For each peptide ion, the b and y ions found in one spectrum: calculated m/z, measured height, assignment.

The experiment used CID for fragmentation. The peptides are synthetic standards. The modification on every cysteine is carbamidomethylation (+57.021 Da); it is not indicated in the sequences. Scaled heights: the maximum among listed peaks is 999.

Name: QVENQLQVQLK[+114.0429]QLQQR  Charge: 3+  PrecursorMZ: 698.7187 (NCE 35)
216.12 (10) (y3++)
228.13 (60) (b2)
303.18 (200) (y2)
336.69 (50) (y5++)
357.18 (40) (b3)
431.24 (569) (y3)
457.76 (360) (y6++)
471.22 (190) (b4)
514.30 (280) (y7++)
544.32 (450) (y4)
578.33 (380) (y8++)
599.28 (110) (b5)
627.87 (559) (y9++)
672.38 (669) (y5)
711.89 (80) (b11++)
712.36 (50) (b6)
748.44 (569) (y11++)
775.92 (40) (b12++)
812.47 (170) (y12++)
832.46 (40) (b13++)
840.42 (70) (b7)
869.49 (509) (y13++)
896.49 (70) (b14++)
914.52 (220) (y6)
934.01 (999) (y14++)
939.49 (50) (b8)
960.52 (40) (b15++)
983.55 (30) (y15++)
1027.60 (130) (y7)
1067.55 (20) (b9)
1155.66 (90) (y8)
1180.63 (30) (b10)
1254.73 (40) (y9)

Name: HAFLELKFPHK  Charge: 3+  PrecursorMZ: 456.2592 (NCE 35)
147.11 (71) (y1)
209.10 (178) (b2)
284.17 (71) (y2)
328.70 (36) (y5++)
356.17 (36) (b3)
381.22 (71) (y3)
385.24 (856) (y6++)
469.26 (107) (b4)
493.78 (71) (b8++)
528.29 (285) (y4)
579.84 (214) (y9++)
598.30 (999) (b5)
610.83 (963) (b10++)
615.36 (214) (y10++)
656.39 (71) (y5)
711.38 (250) (b6)
839.48 (36) (b7)

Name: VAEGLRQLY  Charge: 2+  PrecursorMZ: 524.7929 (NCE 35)
171.11 (140) (b2)
182.08 (370) (y1)
295.17 (110) (y2)
300.16 (100) (b3)
357.18 (30) (b4)
377.71 (150) (b7++)
423.22 (60) (y3)
434.26 (999) (b8++)
439.74 (440) (y7++)
470.26 (160) (b5)
475.26 (90) (y8++)
579.32 (330) (y4)
626.36 (100) (b6)
692.41 (80) (y5)
749.43 (360) (y6)
754.42 (300) (b7)
867.50 (839) (b8)
878.47 (360) (y7)
949.51 (60) (y8)

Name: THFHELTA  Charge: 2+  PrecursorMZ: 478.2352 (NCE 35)
191.10 (220) (y2)
239.11 (150) (b2)
304.19 (20) (y3)
326.65 (50) (b5++)
383.19 (440) (b6++)
386.18 (30) (b3)
427.71 (60) (y7++)
433.23 (999) (y4)
523.24 (70) (b4)
570.29 (20) (y5)
652.28 (110) (b5)
717.36 (190) (y6)
765.37 (440) (b6)
866.42 (20) (b7)

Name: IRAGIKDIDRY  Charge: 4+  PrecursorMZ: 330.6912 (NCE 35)
135.60 (40) (b2++)
182.08 (30) (y1)
199.63 (10) (b4++)
227.11 (10) (y3++)
252.16 (20) (b7+++)
270.19 (60) (b2)
283.65 (10) (y4++)
289.85 (20) (b8+++)
308.17 (20) (y7+++)
338.18 (80) (y2)
350.86 (100) (y9+++)
377.73 (50) (b7++)
380.23 (120) (b10+++)
398.25 (40) (b4)
402.89 (999) (y10+++)
405.21 (130) (y6++)
434.27 (100) (b8++)
453.21 (130) (y3)
461.75 (70) (y7++)
490.26 (80) (y8++)
511.34 (20) (b5)
525.78 (100) (y9++)
566.29 (10) (y4)

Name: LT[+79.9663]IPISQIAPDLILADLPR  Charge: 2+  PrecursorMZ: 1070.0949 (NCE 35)
385.26 (90) (y3)
408.19 (20) (b3)
500.28 (60) (y4)
505.24 (10) (b4)
513.30 (30) (y9++)
561.83 (20) (y10++)
571.32 (70) (y5)
597.35 (40) (y11++)
618.33 (20) (b5)
653.89 (50) (y12++)
684.40 (130) (y6)
705.36 (30) (b6)
717.92 (30) (y13++)
761.44 (30) (y14++)
797.49 (110) (y7)
817.98 (30) (y15++)
833.42 (40) (b7)
866.50 (999) (y16++)
910.57 (100) (y8)
923.05 (90) (y17++)
946.50 (10) (b8)
1013.55 (200) (y18++)
1017.54 (50) (b9)
1025.60 (160) (y9)
1122.65 (699) (y10)
1193.69 (490) (y11)
1306.77 (130) (y12)
1434.83 (50) (y13)
1521.86 (130) (y14)
1732.00 (60) (y16)
1754.93 (20) (b16)

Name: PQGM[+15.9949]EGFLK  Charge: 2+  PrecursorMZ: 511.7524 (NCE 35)
147.11 (31) (y1)
226.12 (281) (b2)
260.20 (62) (y2)
283.14 (31) (b3)
370.69 (16) (y6++)
407.27 (31) (y3)
430.18 (62) (b4)
463.23 (78) (y8++)
464.29 (156) (y4)
559.22 (78) (b5)
593.33 (62) (y5)
616.24 (31) (b6)
740.36 (31) (y6)
763.31 (109) (b7)
797.39 (999) (y7)
876.39 (140) (b8)
925.44 (140) (y8)

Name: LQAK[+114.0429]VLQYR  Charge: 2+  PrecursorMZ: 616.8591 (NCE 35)
175.12 (20) (y1)
242.15 (320) (b2)
278.17 (10) (b4++)
313.19 (140) (b3)
338.18 (470) (y2)
339.70 (20) (y5++)
448.27 (20) (b7++)
460.77 (30) (y6++)
466.24 (659) (y3)
496.29 (460) (y7++)
529.80 (20) (b8++)
555.32 (240) (b4)
560.32 (989) (y8++)
579.32 (669) (y4)
654.39 (330) (b5)
678.39 (599) (y5)
767.48 (340) (b6)
895.54 (250) (b7)
920.53 (300) (y6)
991.57 (999) (y7)
1058.60 (120) (b8)

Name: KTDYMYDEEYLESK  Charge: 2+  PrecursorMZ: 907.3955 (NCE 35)
345.18 (180) (b3)
363.19 (50) (y3)
459.19 (10) (b7++)
476.27 (90) (y4)
508.24 (70) (b4)
639.28 (350) (b5)
653.78 (10) (y10++)
669.76 (20) (b10++)
726.31 (10) (b11++)
735.31 (30) (y11++)
768.38 (150) (y6)
790.83 (20) (b12++)
792.82 (30) (y12++)
802.34 (190) (b6)
834.34 (50) (b13++)
843.35 (320) (y13++)
897.42 (450) (y7)
917.37 (250) (b7)
1012.45 (470) (y8)
1046.41 (90) (b8)
1175.46 (999) (b9)
1306.55 (460) (y10)
1338.52 (190) (b10)
1451.60 (250) (b11)
1469.61 (380) (y11)
1580.65 (490) (b12)
1584.64 (260) (y12)
1667.68 (150) (b13)
1685.69 (420) (y13)

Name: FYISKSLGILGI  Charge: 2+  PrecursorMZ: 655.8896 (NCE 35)
302.21 (70) (y3)
311.14 (180) (b2)
400.77 (230) (y8++)
415.29 (280) (y4)
424.22 (30) (b3)
448.75 (10) (b8++)
472.31 (40) (y5)
500.82 (60) (y10++)
505.29 (50) (b9++)
511.26 (20) (b4)
561.83 (20) (b10++)
582.36 (90) (y11++)
585.40 (190) (y6)
590.34 (999) (b11++)
639.35 (100) (b5)
672.43 (10) (y7)
726.38 (240) (b6)
800.52 (20) (y8)
839.47 (50) (b7)
887.56 (50) (y9)
896.49 (709) (b8)
1000.64 (480) (y10)
1009.57 (440) (b9)
1163.70 (20) (y11)
1179.68 (80) (b11)

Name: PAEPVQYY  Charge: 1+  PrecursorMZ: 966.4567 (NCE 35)
298.14 (90) (b3)
395.19 (30) (b4)
473.20 (60) (y3)
494.26 (170) (b5)
572.27 (50) (y4)
622.32 (380) (b6)
669.32 (999) (y5)
785.38 (919) (b7)
798.37 (110) (y6)